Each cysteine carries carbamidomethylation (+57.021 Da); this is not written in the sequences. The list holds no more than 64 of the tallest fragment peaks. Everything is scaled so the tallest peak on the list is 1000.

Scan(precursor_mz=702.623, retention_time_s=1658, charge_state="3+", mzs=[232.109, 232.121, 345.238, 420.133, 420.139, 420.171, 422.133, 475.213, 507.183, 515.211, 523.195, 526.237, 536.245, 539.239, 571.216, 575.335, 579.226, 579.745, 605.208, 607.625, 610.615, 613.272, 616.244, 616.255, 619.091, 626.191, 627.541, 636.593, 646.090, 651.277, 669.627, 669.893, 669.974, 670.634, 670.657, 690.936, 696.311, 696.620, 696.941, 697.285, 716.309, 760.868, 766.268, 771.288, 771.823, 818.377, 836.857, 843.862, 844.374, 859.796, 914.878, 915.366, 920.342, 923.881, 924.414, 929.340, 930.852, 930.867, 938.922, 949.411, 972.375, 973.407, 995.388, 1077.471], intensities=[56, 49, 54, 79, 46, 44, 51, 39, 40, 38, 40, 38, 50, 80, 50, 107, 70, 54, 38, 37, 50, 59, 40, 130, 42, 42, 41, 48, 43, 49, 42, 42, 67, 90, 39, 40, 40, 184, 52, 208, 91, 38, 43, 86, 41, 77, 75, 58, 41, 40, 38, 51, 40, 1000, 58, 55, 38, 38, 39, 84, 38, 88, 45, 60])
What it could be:
- CVCQQHSEQMY[Phospho]SDLIK: 0.90
PTMs: phosphorylation on Y11
Chemical formula: C83H133N24O32PS3
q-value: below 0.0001
Protein: CDK2-associated and cullin domain-containing protein 1 (CACUL1, Q86Y37)
Residues: 170-185
Species: Homo sapiens
Precursor neutral mass: 2104.847 Da
Order not shown by the fragments: Q4-E8, S12-K16
Assigned peaks: y5 = 575.335 | y6 +Y[Phospho] = 818.377 | y7 +M = 949.411 | y7²⁺ = 475.213 | y8 +Q = 1077.471 | y8²⁺ = 539.239 | y13²⁺ = 843.862 | y14²⁺ +C = 923.881 | y14³⁺ = 616.255 | y15²⁺ +V = 973.407 | b3 +CVC = 420.139 | b9²⁺ = 579.226 | b11²⁺ +MY[Phospho] = 766.268 | y14-H2O²⁺ = 914.878 | y14-NH3²⁺ = 915.366 | a2 = 232.109 | parent-H3PO4³⁺ = 669.974 | parent-H2O³⁺ = 696.620 | parent-NH3³⁺ = 696.941

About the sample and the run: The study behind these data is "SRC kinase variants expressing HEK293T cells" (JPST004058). The sample under study is from Homo sapiens. Proteins were digested with trypsin.